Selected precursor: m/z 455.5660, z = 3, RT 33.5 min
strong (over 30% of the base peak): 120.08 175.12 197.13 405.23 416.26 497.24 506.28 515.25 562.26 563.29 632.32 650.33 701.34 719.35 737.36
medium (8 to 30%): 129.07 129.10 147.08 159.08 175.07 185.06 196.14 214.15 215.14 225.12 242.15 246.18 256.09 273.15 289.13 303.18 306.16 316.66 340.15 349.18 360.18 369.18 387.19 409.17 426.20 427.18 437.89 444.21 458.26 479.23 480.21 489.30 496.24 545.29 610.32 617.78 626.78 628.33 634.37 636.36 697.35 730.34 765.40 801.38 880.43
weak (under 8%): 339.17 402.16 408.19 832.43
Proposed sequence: QIDSALSSGTVMR
Chance of being right: 99%
Mods: none
Calculated mass: 1363.6766 Da
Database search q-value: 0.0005
Protein: Condensin complex subunit dpy-26 (dpy-26, G5EGE9)
Protein positions: 121-133
Neutral mass: 1363.676 Da
Assigned peaks: {"147.08": "int SS-CO", "159.08": "int SA", "175.07": "int SS", "175.12": "y1", "214.15": "a2", "225.12": "b2-NH3", "242.15": "b2", "273.15": "y5-H2O++", "289.13": "y2-NH3", "306.16": "y2", "316.66": "y6-H2O++", "339.17": "b3-H2O", "340.15": "b3-NH3", "360.18": "y7-H2O++", "387.19": "int IDSA", "405.23": "y3", "426.20": "b4-H2O", "427.18": "b4-NH3", "444.21": "b4", "497.24": "b5-H2O", "506.28": "y4", "515.25": "b5", "545.29": "y5-H2O", "563.29": "y5", "610.32": "b6-H2O", "628.33": "b6", "632.32": "y6-H2O", "650.33": "y6", "697.35": "b7-H2O", "719.35": "y7-H2O", "737.36": "y7", "832.43": "y8-H2O"}
Probably mixed in: IEDQDEFWKR [z=3] - y3 489.30, y4 636.36, y5 765.40, y6 880.43

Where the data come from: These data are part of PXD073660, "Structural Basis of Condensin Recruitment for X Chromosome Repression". Sampled organism(s): Caenorhabditis elegans. Recorded for this sample: treatment: BS3 cross-linking; dose: 0.5 mM BS3; extract: in-gel trypsin digest of cross-linked bands. Digestion protease: trypsin. Data were collected on Orbitrap Ascend.